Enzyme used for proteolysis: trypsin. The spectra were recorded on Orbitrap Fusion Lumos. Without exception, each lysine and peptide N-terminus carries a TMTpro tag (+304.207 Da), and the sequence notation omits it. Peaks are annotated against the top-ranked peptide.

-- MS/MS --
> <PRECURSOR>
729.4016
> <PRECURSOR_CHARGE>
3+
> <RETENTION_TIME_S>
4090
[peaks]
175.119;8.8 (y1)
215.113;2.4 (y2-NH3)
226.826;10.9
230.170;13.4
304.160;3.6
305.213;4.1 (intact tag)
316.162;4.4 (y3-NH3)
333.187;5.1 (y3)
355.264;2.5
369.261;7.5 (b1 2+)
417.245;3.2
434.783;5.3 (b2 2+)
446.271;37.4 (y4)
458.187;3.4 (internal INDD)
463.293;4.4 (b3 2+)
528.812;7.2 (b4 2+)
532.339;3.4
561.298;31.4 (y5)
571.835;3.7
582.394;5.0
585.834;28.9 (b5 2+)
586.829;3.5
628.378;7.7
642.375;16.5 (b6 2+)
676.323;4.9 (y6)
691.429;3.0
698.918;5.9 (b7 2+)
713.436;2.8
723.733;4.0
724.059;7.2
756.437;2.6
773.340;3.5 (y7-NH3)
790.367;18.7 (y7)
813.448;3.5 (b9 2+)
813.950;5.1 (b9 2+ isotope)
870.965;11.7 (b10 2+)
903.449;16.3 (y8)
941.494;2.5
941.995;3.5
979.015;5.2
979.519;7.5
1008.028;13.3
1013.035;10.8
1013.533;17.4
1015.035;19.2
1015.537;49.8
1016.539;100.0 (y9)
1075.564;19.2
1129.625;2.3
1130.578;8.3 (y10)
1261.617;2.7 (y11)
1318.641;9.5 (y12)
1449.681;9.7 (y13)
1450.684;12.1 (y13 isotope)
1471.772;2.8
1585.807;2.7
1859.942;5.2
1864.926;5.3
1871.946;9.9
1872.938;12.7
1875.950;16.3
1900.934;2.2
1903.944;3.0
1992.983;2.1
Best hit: KMGMNIINDDITGR [99%]
Modifications: only the fixed ones
Intensity explained: 57%
Bonds covered: 12 of 13
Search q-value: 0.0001